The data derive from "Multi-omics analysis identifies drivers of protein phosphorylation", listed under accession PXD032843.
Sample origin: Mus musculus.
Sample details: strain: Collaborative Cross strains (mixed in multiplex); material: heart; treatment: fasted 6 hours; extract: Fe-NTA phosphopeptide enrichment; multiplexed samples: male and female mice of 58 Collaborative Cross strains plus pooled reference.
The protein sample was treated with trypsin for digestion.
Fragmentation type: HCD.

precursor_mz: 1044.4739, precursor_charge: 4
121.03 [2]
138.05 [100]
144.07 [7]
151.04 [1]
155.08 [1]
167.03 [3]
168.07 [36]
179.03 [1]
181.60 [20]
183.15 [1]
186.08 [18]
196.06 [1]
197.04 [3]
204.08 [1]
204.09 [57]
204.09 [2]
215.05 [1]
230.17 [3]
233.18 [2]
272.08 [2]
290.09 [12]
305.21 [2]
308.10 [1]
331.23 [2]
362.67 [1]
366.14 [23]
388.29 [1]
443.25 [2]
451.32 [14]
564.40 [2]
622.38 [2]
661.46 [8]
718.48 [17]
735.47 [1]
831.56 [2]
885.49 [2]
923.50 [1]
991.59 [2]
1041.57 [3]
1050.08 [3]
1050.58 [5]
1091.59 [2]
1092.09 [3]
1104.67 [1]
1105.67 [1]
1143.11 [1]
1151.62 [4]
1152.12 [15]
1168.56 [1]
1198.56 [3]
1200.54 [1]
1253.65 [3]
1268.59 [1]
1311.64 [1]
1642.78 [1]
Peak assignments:
y_1: 451.32
y_2: 564.40
y_3: 661.46
y_3++: 331.23
y_4: 718.48
y_5: 831.56
y_6: 991.59
y_7: 1104.67
b_8: 1268.59
ox HexNAc fragment: 138.05
ox HexNAc fragment: 144.07
ox HexNAc-2H2O: 168.07
ox HexNAc-H2O: 186.08
ox HexNAc: 204.09
ox NeuGc-H2O: 290.09
ox NeuGc: 308.10
ox HexHexNAc: 366.14
Y0++: 1050.08
Y1++: 1151.62
internal-GP: 155.08
cleaved tag: 305.21
Y0++ isotope: 1050.58
y_7 isotope: 1105.67
Y1++ isotope: 1152.12
Interpretation: [TMTpro]-N[Glycan:HexNAc4Hex4NeuGc2]STLC[Carbamidomethyl]DLC[Carbamidomethyl]IGPLK[TMTpro] with an M+1 precursor, highly likely, 90%
Mods: a TMTpro tag on the N-terminus, an N-glycan of composition HexNAc4Hex4NeuGc2 on N1, carbamidomethylation on C5, carbamidomethylation on C8 and a TMTpro tag on K13
Chemical formula: C156[13C]14H283N25[15N]4O85S2
Monoisotopic mass: 4172.8506 Da
Explained intensity: 82%
Bonds covered: 7 of 12
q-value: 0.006
Order not fixed by the main ion series: N1-D6